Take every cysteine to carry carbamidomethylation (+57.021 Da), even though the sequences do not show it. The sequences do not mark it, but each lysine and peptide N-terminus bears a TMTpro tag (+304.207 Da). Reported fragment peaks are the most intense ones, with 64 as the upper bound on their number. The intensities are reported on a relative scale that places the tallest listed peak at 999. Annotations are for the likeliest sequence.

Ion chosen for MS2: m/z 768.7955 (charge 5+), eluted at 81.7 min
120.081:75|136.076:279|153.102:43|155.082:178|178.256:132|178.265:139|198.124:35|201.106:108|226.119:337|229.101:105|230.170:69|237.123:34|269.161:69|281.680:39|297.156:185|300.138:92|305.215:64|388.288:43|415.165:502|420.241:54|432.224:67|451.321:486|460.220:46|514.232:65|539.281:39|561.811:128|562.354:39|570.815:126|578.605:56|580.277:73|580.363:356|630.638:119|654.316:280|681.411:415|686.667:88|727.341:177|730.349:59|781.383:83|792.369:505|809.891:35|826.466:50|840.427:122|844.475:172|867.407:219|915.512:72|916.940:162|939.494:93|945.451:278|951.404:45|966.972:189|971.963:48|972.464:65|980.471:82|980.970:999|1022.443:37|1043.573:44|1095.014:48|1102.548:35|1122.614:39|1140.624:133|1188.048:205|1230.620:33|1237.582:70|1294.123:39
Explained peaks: [(451.321, "y1+ +K"), (580.363, "y2+ +E"), (681.411, "y3+ +T"), (844.475, "y4+ +Y"), (915.512, "y5+ +A"), (1043.573, "y7+ +GA"), (1140.624, "y8+ +P"), (570.815, "y8++"), (826.466, "y13++"), (420.241, "b1+ +D"), (580.277, "b2+ +C"), (727.341, "b3+ +F"), (840.427, "b4+ +I"), (939.494, "b5+ +V"), (1102.548, "b6+ +Y"), (1230.620, "b7+ +Q"), (781.383, "b10++ +GHH"), (809.891, "b11++ +G"), (867.407, "b12++ +D"), (578.605, "b12+++"), (916.940, "b13++ +V"), (945.451, "b14++ +G"), (630.638, "b14+++"), (980.970, "b15++ +A"), (654.316, "b15+++"), (686.667, "b16+++ +P"), (1095.014, "b17++ +M"), (730.349, "b17+++"), (1188.048, "b19++ +AD"), (792.369, "b19+++"), (1237.582, "b20++ +V"), (1294.123, "b21++ +I"), (562.354, "y2-H2O+"), (281.680, "y2-H2O++"), (1122.614, "y8-H2O+"), (561.811, "y8-H2O++"), (971.963, "b15-H2O++"), (972.464, "b15-NH3++"), (155.082, "int PG"), (201.106, "int PM-CO"), (226.119, "int GAP"), (229.101, "int PM"), (297.156, "int PGAA"), (300.138, "int APM"), (415.165, "int PMAD"), (460.220, "int PGAAY"), (514.232, "int PMADV"), (120.081, "Imm-F"), (136.076, "Imm-Y"), (305.215, "intact tag")]
Top candidate: DCFIVYQGHHGDVGAPMADVILPGAAYTEK, probability 99%
Chemical formula: C160[13C]14H265N39[15N]4O50S2
Monoisotopic mass: 3838.9308 Da
Precursor error: +2.7 ppm
Cleavages seen: 25 of 29
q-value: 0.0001
Source protein: NADH-ubiquinone oxidoreductase 75 kDa subunit, mitochondrial (Ndufs1, Q91VD9)
Residues: 563-592
Observed mass: 3838.941 Da
Residues whose order the peaks leave open: G8-H10, A18-D19, G24-A25

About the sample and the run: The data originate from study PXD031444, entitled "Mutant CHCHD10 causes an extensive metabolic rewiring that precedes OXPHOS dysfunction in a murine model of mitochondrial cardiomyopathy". Source organism: Mus musculus. Proteolytic enzyme: trypsin. Fragment spectra were generated by HCD and measured on Orbitrap Fusion Lumos.